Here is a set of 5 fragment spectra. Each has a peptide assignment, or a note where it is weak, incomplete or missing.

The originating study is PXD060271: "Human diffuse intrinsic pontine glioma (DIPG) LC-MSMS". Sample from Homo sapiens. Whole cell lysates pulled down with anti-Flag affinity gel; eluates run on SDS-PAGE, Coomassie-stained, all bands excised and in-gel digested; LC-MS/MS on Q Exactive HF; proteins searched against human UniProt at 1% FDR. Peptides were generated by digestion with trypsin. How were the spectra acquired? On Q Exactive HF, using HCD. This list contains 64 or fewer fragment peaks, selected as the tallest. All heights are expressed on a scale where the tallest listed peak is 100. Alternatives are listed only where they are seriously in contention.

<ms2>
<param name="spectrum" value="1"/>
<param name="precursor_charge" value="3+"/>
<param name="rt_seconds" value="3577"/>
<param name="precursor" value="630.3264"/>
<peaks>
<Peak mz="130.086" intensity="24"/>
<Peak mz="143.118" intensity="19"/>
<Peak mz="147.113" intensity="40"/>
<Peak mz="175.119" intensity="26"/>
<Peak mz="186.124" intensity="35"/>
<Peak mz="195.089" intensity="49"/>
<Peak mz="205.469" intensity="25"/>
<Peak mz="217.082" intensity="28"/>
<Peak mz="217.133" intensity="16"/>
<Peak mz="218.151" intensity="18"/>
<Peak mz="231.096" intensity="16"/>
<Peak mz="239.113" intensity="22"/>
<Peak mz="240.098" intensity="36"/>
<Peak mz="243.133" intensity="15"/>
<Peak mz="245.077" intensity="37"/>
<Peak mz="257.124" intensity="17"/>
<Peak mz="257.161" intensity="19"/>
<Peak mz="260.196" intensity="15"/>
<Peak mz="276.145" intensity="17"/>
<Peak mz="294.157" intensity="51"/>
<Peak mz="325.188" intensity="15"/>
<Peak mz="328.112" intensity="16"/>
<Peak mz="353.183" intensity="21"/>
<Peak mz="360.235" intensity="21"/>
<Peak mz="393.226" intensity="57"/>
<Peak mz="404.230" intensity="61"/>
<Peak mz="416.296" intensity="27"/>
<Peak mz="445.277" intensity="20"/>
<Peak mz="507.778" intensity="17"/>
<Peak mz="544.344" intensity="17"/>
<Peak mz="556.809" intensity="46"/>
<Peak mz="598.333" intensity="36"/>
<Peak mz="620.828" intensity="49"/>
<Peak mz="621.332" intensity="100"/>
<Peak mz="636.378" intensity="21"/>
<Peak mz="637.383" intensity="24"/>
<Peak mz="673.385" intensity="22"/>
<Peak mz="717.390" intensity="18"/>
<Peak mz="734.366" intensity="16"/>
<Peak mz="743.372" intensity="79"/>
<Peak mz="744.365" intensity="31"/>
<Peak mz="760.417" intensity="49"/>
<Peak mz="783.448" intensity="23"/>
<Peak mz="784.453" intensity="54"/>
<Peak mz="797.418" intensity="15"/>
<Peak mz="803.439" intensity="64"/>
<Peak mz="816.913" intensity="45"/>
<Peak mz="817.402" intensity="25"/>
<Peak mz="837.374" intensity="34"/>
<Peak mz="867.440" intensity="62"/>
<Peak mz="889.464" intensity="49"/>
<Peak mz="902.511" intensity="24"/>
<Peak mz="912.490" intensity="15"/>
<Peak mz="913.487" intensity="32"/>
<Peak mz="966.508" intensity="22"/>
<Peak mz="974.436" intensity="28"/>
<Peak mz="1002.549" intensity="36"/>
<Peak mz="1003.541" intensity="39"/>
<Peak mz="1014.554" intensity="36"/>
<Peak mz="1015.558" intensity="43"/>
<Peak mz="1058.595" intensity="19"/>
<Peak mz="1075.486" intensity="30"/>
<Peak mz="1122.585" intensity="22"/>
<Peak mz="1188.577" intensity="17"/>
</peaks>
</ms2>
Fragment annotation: 147.11 y1 +K, 218.15 y2 +A, 837.37 y7, 974.44 y8 +H, 1075.49 y9 +T, 1188.58 y10 +L, 743.37 y13++ +PSL, 816.91 y14++ +F, 257.16 b3 +AGK, 404.23 b4 +F, 130.09 y1-NH3, 734.37 y13-H2O++
Likeliest peptide: AGKFPSLLTHNENM[Dioxidation]VAK
Confidence in the match: 0.85
Runners-up: -
Error: +3.2 ppm
Bonds covered: 8 of 16
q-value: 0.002
Neutral mass: 1887.957 Da

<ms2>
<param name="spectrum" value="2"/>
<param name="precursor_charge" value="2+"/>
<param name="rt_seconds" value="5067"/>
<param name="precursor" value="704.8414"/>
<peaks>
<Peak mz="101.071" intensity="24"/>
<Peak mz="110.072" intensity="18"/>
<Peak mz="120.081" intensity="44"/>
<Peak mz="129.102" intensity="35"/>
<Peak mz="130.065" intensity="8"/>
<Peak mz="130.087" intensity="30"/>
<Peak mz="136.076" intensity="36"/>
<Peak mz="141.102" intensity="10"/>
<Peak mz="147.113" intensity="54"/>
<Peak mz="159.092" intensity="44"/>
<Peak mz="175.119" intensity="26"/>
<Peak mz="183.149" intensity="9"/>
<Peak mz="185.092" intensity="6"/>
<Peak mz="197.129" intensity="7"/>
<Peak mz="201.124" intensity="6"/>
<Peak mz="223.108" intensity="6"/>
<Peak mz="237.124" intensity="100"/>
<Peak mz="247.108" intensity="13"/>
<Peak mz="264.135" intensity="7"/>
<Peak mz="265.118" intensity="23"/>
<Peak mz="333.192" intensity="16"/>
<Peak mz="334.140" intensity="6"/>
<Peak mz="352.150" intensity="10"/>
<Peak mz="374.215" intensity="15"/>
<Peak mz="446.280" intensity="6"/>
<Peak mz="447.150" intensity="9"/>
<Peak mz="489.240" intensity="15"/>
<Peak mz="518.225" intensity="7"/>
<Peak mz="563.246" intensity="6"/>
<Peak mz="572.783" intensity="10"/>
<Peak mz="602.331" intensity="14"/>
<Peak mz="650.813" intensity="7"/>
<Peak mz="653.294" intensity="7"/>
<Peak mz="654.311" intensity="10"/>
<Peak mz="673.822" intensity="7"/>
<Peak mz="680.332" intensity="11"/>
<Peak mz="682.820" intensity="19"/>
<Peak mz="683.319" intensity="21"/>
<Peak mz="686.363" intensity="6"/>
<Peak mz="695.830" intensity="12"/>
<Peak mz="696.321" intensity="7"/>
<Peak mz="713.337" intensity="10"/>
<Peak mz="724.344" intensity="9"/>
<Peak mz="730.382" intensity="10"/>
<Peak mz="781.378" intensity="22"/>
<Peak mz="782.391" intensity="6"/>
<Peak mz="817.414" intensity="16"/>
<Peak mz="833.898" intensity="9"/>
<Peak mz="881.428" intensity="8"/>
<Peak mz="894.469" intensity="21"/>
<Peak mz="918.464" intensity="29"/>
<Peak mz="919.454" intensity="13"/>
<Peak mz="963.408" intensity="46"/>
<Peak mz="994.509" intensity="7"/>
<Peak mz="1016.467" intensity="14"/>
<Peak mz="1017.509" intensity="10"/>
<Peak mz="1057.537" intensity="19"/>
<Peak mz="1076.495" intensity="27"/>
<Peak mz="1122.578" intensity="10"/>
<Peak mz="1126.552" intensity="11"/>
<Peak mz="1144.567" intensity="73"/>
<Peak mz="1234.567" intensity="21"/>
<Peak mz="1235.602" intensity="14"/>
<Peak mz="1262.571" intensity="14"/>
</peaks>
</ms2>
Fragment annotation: 147.11 y1 +K, 333.19 y2 +W, 446.28 y3 +L, 680.33 y5 +PD[Cation:Na], 781.38 y6 +T, 894.47 y7 +L, 1057.54 y8 +Y, 1144.57 y9 +S, 572.78 y9++, 654.31 y10++ +Y, 265.12 b2 +TY, 352.15 b3 +S, 963.41 b8, 1076.50 b9 +L, 1262.57 b10 +W, 129.10 y1-H2O, 130.09 y1-NH3, 1126.55 y9-H2O, 247.11 b2-H2O, 334.14 b3-H2O, 237.12 a2, 695.83 prec-H2O++, 696.32 prec-NH3++, 136.08 imm(Y), 159.09 imm(W)
Likeliest peptide: TYSYLTPDLWK and a sodium ion in place of a proton (+21.982 Da), position not fixed by the fragments
Confidence in the match: 0.90
Runners-up: -
Neutral mass: 1407.668 Da

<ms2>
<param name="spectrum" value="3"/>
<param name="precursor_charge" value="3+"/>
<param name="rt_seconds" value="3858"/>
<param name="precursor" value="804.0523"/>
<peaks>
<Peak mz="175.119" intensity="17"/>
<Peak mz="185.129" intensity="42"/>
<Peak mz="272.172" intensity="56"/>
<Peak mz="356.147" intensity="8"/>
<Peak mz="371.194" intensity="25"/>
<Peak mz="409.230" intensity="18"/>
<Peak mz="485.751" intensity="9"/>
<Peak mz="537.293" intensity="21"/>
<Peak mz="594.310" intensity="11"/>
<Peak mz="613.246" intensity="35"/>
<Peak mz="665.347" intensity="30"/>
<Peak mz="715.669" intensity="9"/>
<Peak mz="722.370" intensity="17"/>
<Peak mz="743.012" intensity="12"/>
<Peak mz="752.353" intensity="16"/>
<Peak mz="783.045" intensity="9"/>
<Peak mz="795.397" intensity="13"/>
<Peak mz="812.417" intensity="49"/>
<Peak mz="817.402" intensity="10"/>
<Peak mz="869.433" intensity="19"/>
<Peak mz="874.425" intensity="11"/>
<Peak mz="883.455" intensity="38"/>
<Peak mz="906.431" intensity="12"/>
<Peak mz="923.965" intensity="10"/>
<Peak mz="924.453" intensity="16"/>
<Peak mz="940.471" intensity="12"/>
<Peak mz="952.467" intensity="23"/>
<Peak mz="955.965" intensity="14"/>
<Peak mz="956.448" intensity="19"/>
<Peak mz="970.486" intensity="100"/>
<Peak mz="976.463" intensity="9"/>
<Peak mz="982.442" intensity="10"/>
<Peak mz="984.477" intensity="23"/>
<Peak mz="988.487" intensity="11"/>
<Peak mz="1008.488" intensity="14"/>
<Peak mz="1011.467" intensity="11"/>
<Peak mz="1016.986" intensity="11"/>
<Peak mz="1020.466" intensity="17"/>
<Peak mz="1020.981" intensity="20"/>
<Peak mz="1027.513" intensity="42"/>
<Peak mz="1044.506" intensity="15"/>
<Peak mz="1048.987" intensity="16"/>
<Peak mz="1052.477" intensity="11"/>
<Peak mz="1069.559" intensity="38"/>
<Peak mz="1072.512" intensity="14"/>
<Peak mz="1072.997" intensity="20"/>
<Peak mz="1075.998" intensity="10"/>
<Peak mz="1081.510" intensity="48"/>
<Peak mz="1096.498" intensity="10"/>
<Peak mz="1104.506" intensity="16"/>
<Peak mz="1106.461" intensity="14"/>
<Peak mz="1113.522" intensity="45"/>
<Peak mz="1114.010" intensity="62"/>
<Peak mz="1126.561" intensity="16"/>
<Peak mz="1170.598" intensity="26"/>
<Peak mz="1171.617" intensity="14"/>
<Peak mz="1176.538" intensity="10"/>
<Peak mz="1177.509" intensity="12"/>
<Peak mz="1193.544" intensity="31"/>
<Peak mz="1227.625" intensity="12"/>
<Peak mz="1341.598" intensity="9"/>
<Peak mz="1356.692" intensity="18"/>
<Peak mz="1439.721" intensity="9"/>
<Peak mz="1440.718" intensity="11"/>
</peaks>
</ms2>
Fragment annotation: 175.12 y1 +R, 272.17 y2 +P, 409.23 y3 +H, 537.29 y4 +Q, 665.35 y5 +Q, 812.42 y6 +F, 883.46 y7 +A, 970.49 y8 +S, 485.75 y8++, 1069.56 y9 +V, 1170.60 y10 +T, 1356.69 y11 +W, 752.35 y12++ +M[Oxidation], 906.43 y14++ +NH[Carbamidomethyl], 955.97 y15++ +V, 984.48 y16++ +G, 1048.99 y17++ +E, 1113.52 y18++ +E, 185.13 b2 +AI, 1341.60 b11, 795.40 y6-NH3, 952.47 y8-H2O, 1439.72 y12-CH4SO, 874.43 y14-CH4SO++, 923.97 y15-CH4SO++, 1016.99 y17-CH4SO++, 1081.51 y18-CH4SO++, 1104.51 y18-H2O++, 1176.54 b10-CH4SO, 1440.72 y12-CH4SO 13C
Likeliest peptide: AIEEGVNH[Carbamidomethyl]M[Oxidation]WTVSAFQQHPR
Confidence in the match: 0.65
Runners-up: AIE[Carbamidomethyl]EGVNHM[Oxidation]WTVSAFQQHPR [0.05]
Neutral mass: 2409.135 Da

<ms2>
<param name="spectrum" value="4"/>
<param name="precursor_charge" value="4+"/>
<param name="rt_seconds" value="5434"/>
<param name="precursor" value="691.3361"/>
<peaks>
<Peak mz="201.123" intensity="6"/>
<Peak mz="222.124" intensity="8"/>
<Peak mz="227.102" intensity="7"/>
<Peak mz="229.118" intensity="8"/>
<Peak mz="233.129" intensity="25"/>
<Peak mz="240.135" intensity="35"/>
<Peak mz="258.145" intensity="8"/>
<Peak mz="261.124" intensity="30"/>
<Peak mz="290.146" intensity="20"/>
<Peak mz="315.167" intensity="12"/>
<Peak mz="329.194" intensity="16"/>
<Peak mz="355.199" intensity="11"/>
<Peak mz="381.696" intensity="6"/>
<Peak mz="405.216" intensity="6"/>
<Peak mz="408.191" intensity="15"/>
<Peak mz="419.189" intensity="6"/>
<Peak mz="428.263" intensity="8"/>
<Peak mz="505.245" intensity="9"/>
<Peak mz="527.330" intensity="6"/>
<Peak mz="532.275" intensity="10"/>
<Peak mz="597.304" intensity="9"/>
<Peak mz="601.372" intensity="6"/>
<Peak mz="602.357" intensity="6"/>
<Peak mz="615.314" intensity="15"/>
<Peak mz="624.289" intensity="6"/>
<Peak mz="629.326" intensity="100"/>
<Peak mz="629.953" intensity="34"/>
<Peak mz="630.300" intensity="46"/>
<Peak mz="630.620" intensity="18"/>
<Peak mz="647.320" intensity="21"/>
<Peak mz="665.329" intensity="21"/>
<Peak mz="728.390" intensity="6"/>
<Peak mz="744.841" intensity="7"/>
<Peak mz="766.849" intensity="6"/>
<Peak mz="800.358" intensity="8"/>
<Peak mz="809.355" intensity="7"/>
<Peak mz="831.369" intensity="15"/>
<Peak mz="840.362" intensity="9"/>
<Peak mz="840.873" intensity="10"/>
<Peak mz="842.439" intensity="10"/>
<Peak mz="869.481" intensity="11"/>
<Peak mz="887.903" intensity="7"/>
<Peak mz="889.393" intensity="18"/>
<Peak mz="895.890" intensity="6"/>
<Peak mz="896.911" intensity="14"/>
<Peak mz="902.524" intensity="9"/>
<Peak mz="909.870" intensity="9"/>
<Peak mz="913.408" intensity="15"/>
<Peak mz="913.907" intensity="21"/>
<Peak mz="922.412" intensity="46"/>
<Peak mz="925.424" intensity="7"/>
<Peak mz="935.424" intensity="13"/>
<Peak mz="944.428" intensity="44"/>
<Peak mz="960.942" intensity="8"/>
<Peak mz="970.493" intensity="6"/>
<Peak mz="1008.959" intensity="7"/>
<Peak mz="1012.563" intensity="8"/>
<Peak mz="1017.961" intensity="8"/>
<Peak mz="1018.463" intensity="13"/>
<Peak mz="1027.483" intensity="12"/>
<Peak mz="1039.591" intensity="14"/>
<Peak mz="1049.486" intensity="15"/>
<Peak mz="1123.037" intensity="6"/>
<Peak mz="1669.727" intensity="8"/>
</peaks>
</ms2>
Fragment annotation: 290.15 y2 +DR, 419.19 y3 +E, 532.28 y4 +L, 629.33 y5 +P, 315.17 y5++, 728.39 y6 +V, 842.44 y7 +N, 970.49 y8 +Q, 831.37 y13++, 895.89 y14++ +E, 944.43 y15++ +P, 1049.49 y17++ +PI, 1123.04 y18++ +F, 258.15 b2 +EK, 355.20 b3 +P, 665.33 b5 +YF, 381.70 b6++ +P, 766.85 b12++, 840.36 b13++ +F, 896.91 b14++ +I, 960.94 b15++ +Q, 1017.96 b16++ +N, 935.42 y15-H2O++, 240.14 b2-H2O, 647.32 b5-H2O, 887.90 b14-H2O++, 1008.96 b16-H2O++, 227.10 int PE, 233.13 int PY-CO, 261.12 int PY, 408.19 int PYF, 505.25 int PYFP, 1018.46 b16++ 13C
Likeliest peptide: EKPYFPIPEEYTFIQNVPLEDR with a potassium ion in place of a proton (+37.956 Da) (unlocalised)
Confidence in the match: 0.90
Runners-up: -
Neutral mass: 2761.315 Da

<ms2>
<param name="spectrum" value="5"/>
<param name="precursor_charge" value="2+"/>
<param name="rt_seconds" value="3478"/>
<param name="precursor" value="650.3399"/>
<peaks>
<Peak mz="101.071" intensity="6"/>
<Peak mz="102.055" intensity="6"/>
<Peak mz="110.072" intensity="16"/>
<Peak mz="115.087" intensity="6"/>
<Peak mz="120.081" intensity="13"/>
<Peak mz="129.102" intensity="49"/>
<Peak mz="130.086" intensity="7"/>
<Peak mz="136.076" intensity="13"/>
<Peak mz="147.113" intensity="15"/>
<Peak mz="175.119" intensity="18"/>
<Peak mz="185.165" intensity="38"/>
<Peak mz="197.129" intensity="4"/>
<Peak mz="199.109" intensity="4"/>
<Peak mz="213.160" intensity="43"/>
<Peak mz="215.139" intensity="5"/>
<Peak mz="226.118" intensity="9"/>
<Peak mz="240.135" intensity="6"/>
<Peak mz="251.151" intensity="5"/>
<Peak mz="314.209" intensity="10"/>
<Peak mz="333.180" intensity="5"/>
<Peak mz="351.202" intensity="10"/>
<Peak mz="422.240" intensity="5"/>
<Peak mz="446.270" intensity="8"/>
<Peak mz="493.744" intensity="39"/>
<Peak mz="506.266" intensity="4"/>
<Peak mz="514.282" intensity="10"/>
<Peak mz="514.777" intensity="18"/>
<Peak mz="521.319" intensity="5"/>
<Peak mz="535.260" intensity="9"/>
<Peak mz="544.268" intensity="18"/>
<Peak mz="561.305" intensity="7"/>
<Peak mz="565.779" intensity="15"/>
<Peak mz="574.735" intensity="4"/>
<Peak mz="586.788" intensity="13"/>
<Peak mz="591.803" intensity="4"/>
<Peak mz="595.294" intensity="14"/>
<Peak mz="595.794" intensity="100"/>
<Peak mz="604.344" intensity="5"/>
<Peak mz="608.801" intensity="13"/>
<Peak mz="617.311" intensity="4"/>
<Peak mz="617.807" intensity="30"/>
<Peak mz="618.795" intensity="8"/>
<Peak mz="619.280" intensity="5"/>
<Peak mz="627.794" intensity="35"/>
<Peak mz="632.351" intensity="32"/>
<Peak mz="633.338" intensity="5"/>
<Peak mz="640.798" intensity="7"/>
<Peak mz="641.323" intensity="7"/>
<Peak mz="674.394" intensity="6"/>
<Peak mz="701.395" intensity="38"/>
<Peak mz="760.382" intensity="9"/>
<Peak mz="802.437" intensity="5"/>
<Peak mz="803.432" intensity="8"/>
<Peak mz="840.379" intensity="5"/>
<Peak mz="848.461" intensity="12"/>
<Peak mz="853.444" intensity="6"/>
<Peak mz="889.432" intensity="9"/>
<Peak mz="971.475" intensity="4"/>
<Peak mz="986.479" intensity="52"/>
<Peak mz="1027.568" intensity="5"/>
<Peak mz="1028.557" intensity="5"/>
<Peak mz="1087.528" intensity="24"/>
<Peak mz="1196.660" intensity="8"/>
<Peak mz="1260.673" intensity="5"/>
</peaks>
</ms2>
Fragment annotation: 147.11 y1 +K, 333.18 y3 +AD, 760.38 y6 +E[Carbamidomethyl]QL, 889.43 y7 +E, 986.48 y8 +P, 493.74 y8++, 1087.53 y9 +T, 544.27 y9++, 213.16 b2 +VL, 314.21 b3 +T, 129.10 y1-H2O, 130.09 y1-NH3, 535.26 y9-H2O++, 591.80 y10-H2O++, 185.17 a2, 101.07 imm(Q), 102.06 imm(E)
Likeliest peptide: VLTPEE[Carbamidomethyl]QLADK
Confidence in the match: 0.70
Runners-up: -
Neutral mass: 1298.665 Da